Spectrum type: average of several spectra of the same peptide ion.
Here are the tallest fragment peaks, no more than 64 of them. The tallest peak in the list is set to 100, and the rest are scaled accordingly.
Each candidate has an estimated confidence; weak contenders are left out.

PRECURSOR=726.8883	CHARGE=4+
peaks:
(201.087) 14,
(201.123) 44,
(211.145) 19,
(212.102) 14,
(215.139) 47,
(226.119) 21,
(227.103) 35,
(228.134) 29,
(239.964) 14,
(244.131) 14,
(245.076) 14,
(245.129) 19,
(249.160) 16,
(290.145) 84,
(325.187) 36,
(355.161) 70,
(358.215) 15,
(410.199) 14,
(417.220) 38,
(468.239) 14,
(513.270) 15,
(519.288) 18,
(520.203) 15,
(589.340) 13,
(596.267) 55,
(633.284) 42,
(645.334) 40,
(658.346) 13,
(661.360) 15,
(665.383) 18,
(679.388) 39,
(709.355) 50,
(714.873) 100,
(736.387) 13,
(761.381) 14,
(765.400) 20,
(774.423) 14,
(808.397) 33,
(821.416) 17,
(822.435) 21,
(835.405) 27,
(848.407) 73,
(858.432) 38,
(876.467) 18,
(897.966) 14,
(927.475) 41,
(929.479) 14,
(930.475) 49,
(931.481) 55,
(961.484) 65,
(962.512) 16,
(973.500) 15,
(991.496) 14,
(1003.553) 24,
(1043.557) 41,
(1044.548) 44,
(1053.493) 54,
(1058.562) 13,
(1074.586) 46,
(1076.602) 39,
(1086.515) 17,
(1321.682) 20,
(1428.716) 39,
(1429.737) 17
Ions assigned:
| m/z | ion |
|---|---|
| 290.145 | y2 |
| 520.203 | y4 |
| 633.284 | y5 |
| 761.381 | y6 |
| 848.407 | y7 |
| 961.484 | y8 |
| 1074.586 | y9 |
| 1428.716 | y12 |
| 714.873 | y12++ |
| 765.400 | y13++ |
| 858.432 | y15++ |
| 215.139 | b2 |
| 1076.602 | b10 |
| 821.416 | y14-NH3++ |
| 661.360 | b6-NH3 |
| 679.388 | b13-H2O++ |
| 355.161 | int. PEQ |
| 468.239 | int. PEQI |
| 1429.737 | y12 13C |
Hits: {"LTLVNHLGIDLGETPEQILSKLDDDR": "fairly high, 90%"}
Mods: none
Elemental formula: C126H210N34O44
Calculated mass: 2903.5240 Da
Bonds covered: 12 of 25
Source protein: Quinone-dependent D-lactate dehydrogenase (dld, P06149)
Species: Escherichia coli
Order not shown by the fragments: L1-T2, L3-D10, G12-E13, P15-Q17, D25-R26

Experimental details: Organism: Escherichia coli. The data were collected using HCD fragmentation.